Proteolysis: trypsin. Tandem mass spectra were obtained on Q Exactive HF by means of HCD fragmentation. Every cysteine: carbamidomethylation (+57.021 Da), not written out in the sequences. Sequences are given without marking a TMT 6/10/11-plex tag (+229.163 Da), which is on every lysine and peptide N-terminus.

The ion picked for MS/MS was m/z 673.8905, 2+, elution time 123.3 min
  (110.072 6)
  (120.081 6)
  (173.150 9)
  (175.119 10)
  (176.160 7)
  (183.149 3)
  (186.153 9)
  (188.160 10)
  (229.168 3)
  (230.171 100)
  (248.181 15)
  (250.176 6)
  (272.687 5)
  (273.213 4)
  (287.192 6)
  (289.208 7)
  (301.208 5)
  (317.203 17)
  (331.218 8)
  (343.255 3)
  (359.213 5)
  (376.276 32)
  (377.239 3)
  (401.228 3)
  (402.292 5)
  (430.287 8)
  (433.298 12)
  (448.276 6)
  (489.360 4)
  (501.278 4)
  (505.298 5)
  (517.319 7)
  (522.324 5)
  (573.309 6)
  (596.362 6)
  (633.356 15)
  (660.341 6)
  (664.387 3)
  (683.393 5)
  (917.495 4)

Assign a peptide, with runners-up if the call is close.
SLSFSYGK
P(correct): 0.99

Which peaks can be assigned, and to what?
120.081 [F immonium], 230.171 [intact tag], 289.208 [a1], 317.203 [b1], 376.276 [y1], 402.292 [a2], 430.287 [b2], 433.298 [y2], 517.319 [b3], 596.362 [y3], 664.387 [b4], 683.393 [y4], 917.495 [y6]

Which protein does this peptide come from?
fructose-bisphosphate aldolase (EHUX00137_LOCUS43421, A0A6T0BKL7), residues 310 to 317.

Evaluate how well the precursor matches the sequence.
Calculation gives m/z 673.8896, hence an error of +1.3 ppm.